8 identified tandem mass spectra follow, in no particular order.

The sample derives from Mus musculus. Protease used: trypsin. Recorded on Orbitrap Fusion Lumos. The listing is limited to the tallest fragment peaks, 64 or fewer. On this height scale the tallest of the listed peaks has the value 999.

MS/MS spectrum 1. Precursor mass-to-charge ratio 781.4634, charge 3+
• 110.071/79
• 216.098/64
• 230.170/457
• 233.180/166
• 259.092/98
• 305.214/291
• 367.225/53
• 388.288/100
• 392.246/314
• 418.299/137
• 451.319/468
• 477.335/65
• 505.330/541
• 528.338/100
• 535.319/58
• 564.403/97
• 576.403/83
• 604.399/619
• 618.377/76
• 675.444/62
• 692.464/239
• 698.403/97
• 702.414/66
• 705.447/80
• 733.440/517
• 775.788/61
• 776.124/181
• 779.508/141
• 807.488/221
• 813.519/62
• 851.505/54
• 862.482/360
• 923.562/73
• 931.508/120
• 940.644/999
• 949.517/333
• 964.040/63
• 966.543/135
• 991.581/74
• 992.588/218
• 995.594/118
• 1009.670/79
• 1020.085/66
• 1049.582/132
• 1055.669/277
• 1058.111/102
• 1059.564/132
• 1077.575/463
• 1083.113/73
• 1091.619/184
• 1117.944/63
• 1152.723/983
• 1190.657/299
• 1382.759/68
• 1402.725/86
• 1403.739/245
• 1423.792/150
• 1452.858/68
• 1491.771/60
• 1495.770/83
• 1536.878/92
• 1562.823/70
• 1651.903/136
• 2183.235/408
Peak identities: y1 451.319, y3 940.644, y4 1055.669, y4++ 528.338, y5 1152.723, b1 392.246, b2 505.330, b3 604.399, b4 733.440, b5 862.482, b6 949.517, b7 1077.575, b8 1190.657, b10 1402.725, b6-H2O 931.508, b7-H2O 1059.564, a2 477.335, a3 576.403, a4 705.447, a7 1049.582, parent-NH3+++ 775.788, int. SQ 216.098, int. EE 259.092, int. PDGK(tmtpro) 702.414, tag ion 305.214
Best match: (tmtpro)-SLVEESQLPDGK(tmtpro)K(tmtpro)
Assignment confidence: confident
Chemical formula: C85[13C]21H179N19[15N]6O32 | Mass error: +0.4 ppm | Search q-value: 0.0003 | Protein match: Titin (Ttn, A2ASS6) | Measured neutral mass: 2341.368 Da

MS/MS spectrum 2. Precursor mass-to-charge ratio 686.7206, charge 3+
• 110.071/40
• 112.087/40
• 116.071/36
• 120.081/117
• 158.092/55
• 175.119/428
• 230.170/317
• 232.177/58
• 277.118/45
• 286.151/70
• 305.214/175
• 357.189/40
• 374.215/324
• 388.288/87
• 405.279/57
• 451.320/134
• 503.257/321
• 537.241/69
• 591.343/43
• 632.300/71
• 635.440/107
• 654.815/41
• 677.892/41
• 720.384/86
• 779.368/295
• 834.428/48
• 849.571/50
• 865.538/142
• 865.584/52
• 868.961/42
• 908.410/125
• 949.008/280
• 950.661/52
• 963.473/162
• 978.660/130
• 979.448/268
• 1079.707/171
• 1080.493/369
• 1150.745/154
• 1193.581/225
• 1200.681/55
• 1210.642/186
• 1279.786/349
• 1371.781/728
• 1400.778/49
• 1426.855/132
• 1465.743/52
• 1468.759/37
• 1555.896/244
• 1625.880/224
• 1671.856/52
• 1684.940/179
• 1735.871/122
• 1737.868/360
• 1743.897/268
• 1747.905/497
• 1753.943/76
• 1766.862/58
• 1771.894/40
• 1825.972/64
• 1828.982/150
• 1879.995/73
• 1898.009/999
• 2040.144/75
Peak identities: y1 175.119, y3 374.215, y4 503.257, y5 632.300, y6 779.368, y7 908.410, y8 979.448, y9 1080.493, y10 1193.581, y11 1625.880, b3 978.660, b4 1079.707, b5 1150.745, b6 1279.786, b7 1426.855, b8 1555.896, b9 1684.940, y1-NH3 158.092, y2-NH3 286.151, y3-NH3 357.189, a1 405.279, a3 950.661, int. EF 277.118, R-NH3 immonium 112.087, F immonium 120.081, tag ion 305.214
Best match: (tmtpro)-QK(tmtpro)LTAEFEEAQR
Assignment confidence: confident
Chemical formula: C78[13C]14H150N20[15N]4O28 | Mass error: -0.1 ppm | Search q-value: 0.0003 | Protein match: Ribosome-binding protein 1 (Rrbp1, Q99PL5) | Measured neutral mass: 2057.140 Da

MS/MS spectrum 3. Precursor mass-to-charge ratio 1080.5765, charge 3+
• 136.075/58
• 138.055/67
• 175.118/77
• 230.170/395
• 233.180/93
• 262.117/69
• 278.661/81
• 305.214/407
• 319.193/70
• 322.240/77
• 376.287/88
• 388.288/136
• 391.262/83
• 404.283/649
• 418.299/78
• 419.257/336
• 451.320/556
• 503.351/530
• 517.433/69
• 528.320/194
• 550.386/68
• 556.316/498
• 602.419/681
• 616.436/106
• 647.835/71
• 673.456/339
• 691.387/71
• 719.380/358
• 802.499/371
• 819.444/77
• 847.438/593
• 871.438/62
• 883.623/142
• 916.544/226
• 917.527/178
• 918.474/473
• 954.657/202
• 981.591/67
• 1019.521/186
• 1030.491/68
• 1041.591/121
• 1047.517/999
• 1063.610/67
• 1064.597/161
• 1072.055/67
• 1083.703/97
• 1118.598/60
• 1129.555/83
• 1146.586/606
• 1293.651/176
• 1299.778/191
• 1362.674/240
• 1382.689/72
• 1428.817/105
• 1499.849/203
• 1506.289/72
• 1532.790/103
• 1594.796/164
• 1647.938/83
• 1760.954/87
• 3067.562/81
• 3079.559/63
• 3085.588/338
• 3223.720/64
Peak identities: y1 451.320, y2 883.623, y3 954.657, y4 1083.703, y6 1299.778, y7 1428.817, y8 1499.849, y10 1760.954, b1 419.257, b2 556.316, b2++ 278.661, b3 719.380, b4 847.438, b5 918.474, b6 1047.517, b7 1146.586, b8 1293.651, b6-NH3 1030.491, b7-NH3 1129.555, b9-H2O 1362.674, a1 391.262, a2 528.320, a3 691.387, a4 819.444, a6 1019.521, a7 1118.598, int. NF 262.117, Y immonium 136.075, tag ion 305.214
Best match: (tmtpro)-NHYQAEVFSVNFAESEEAK(tmtpro)K(tmtpro)
Assignment confidence: confident
Chemical formula: C127[13C]21H226N30[15N]6O44 | Mass error: -0.1 ppm | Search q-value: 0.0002 | Measured neutral mass: 3238.708 Da

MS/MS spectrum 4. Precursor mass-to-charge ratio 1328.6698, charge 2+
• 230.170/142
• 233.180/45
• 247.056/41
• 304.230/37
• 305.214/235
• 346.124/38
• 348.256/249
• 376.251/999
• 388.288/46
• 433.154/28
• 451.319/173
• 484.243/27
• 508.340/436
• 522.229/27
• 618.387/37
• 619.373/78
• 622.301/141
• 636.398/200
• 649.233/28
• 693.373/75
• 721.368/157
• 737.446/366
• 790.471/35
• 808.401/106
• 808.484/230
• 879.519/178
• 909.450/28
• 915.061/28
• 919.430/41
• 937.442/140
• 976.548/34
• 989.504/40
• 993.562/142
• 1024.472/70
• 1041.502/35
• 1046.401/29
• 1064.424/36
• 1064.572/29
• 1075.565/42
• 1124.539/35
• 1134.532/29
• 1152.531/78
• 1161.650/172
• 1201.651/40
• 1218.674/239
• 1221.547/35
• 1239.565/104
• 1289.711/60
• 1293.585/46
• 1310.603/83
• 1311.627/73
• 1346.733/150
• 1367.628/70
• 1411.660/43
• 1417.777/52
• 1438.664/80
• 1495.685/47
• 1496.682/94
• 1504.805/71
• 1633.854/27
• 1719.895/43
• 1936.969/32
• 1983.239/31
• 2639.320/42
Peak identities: y1 451.319, y2 508.340, y3 636.398, y4 737.446, y5 808.484, y6 879.519, y7 993.562, y9 1161.650, y10 1218.674, y11 1289.711, y12 1346.733, y13 1417.777, y14 1504.805, y16 1719.895, b1 376.251, b3 622.301, b4 721.368, b5 808.401, b6 937.442, b7 1024.472, b8 1152.531, b9 1239.565, b10 1310.603, b11 1367.628, b12 1438.664, b13 1495.685, y3-H2O 618.387, y3-NH3 619.373, y5-H2O 790.471, y10-NH3 1201.651, b6-H2O 919.430, b8-H2O 1134.532, b9-H2O 1221.547, b10-NH3 1293.585, a1 348.256, a4 693.373, a6 909.450, a8 1124.539, int. PC[+45.9877] 247.056, int. PC[+45.9877]V 346.124, int. PC[+45.9877]VS 433.154, int. PC[+45.9877]VSES 649.233, tag ion 305.214
Best match: [+304.2071]-APC[+45.9877]VSESQSAGAGPANAATQGK[+304.2071]
Assignment confidence: fairly confident
Protein match: PALM2-AKAP2 fusion protein (Pakap, O54931) | Measured neutral mass: 2655.325 Da

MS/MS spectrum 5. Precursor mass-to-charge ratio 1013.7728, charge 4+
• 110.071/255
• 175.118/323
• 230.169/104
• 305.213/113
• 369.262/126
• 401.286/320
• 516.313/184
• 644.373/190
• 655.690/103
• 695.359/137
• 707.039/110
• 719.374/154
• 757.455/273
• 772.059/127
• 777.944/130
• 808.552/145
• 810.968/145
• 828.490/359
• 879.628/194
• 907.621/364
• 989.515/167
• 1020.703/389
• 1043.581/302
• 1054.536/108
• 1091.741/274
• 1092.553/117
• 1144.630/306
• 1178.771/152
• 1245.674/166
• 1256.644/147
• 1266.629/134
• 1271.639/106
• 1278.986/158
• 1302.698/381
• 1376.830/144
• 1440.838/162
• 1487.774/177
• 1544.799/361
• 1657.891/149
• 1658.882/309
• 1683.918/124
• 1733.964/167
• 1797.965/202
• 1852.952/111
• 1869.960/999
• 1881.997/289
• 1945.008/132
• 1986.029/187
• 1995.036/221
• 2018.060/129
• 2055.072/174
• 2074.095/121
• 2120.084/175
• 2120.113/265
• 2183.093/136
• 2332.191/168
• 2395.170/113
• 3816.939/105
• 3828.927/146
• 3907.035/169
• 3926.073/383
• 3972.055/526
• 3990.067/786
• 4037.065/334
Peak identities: y1 175.118, y3 401.286, y4 516.313, y5 644.373, y6 757.455, y7 828.490, y9 1043.581, y10 1144.630, y11 1245.674, y12 1302.698, y14 1487.774, y15 1544.799, y16 1657.891, y18 1869.960, y20++ 1054.536, b1++ 369.262, b2 808.552, b3 907.621, b4 1020.703, b5 1091.741, b6 1178.771, b8 1440.838, b9++ 777.944, b10 1683.918, b11 1797.965, b12 1945.008, b14 2183.093, b16 2395.170, y18-NH3 1852.952, b8-CH4SO 1376.830, b11-CH4SO 1733.964, b13-CH4SO 2018.060, a3 879.628, H immonium 110.071, tag ion 305.213
Best match: (tmtpro)-K(tmtpro)AVLASM(ox)DNENM(ox)HTPDIGGQGTTSQAIQDIIR
Assignment confidence: confident
Chemical formula: C157[13C]14H285N45[15N]4O59S2 | Mass error: +0.5 ppm | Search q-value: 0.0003 | Protein match: Isocitrate dehydrogenase [NAD] subunit gamma 1, mitochondrial (Idh3g, P70404) | Measured neutral mass: 4051.062 Da

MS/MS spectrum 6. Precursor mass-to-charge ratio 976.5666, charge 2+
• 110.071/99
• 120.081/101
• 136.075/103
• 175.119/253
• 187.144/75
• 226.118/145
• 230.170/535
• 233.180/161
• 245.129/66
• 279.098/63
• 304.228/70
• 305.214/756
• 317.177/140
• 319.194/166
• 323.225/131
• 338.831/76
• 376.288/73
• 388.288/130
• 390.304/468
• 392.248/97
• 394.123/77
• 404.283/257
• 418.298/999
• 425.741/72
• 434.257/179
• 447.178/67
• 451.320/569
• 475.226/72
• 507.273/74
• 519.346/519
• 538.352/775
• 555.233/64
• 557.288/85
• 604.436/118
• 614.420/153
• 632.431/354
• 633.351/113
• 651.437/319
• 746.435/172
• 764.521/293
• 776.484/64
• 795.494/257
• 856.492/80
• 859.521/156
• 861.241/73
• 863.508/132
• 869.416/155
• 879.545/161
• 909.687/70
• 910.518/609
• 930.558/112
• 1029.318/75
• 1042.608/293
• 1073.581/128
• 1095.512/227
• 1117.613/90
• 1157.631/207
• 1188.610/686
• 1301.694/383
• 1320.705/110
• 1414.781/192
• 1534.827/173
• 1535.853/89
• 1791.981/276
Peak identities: y1 451.320, y2 538.352, y3 651.437, y4 764.521, y5 879.545, y6 1042.608, y7 1157.631, y8 1320.705, y10 1534.827, b1 418.298, b2 519.346, b3 632.431, b4 795.494, b5 910.518, b6 1073.581, b7 1188.610, b8 1301.694, b9 1414.781, b3-H2O 614.420, a1 390.304, a3 604.436, int. YD 279.098, int. DYD 394.123, Y immonium 136.075, tag ion 305.214
Best match: (tmtpro)-ITLYDYDLLSK(tmtpro)
Assignment confidence: confident
Chemical formula: C79[13C]14H148N14[15N]4O26 | Mass error: +1.2 ppm | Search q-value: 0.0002 | Protein match: Dysferlin (Dysf, Q9ESD7) | Measured neutral mass: 1951.119 Da

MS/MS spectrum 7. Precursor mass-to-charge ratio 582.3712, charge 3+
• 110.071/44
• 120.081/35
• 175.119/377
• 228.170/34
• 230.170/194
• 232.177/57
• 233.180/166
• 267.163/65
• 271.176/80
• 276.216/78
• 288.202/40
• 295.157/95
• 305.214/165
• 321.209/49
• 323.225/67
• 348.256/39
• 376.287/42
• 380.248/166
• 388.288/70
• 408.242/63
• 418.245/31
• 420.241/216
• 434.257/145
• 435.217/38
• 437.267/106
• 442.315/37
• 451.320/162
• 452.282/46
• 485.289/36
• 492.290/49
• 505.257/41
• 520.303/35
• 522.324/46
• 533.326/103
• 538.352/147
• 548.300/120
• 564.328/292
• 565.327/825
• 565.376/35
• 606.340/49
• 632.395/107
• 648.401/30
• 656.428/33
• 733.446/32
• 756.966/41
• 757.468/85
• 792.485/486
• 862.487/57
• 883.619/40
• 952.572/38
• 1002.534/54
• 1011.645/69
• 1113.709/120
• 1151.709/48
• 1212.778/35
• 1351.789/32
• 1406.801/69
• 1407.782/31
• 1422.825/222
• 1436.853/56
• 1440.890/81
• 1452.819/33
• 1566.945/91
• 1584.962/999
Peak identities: y1 451.320, y2 883.619, y2++ 442.315, y4 1113.709, y5 1212.778, y6++ 656.428, b1 434.257, b2 533.326, b3 632.395, b4 733.446, b5 862.487, tag ion 305.214
Best match: (tmtpro)-EVVTEK(tmtpro)K(tmtpro)
Assignment confidence: fairly confident
Chemical formula: C60[13C]21H140N12[15N]6O22 | Mass error: +0.1 ppm | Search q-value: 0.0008 | Protein match: Titin (Ttn, A2ASS6) | Measured neutral mass: 1744.092 Da

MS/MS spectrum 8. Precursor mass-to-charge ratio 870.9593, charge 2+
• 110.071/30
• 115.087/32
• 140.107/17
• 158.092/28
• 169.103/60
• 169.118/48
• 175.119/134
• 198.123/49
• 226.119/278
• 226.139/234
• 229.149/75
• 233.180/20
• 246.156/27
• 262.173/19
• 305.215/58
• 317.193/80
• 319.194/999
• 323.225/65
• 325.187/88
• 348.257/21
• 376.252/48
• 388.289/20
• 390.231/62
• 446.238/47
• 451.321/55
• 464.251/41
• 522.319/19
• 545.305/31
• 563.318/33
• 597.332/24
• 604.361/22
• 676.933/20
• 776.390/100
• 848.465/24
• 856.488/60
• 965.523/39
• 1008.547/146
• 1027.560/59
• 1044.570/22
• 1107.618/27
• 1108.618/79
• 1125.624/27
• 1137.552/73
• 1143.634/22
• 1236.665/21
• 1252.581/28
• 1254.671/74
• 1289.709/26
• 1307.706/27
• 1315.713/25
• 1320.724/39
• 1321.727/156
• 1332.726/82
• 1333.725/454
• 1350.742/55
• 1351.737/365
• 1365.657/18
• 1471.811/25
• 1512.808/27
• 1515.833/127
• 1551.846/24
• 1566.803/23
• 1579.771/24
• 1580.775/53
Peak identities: y1 175.119, y2 246.156, y7 776.390, y10 1137.552, y11 1252.581, y12 1365.657, b1 376.252, b3 604.361, b6 965.523, b12 1566.803, y1-NH3 158.092, a1 348.257, tag ion 305.215
Best match: (tmtpro)-AIDFVDVTESNAR
Assignment confidence: fairly confident
Chemical formula: C69[13C]7H122N18[15N]2O26 | Mass error: +1.5 ppm | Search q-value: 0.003 | Protein match: Glutamine amidotransferase-like class 1 domain-containing protein 1 (Gatd1, Q8BFQ8) | Measured neutral mass: 1739.904 Da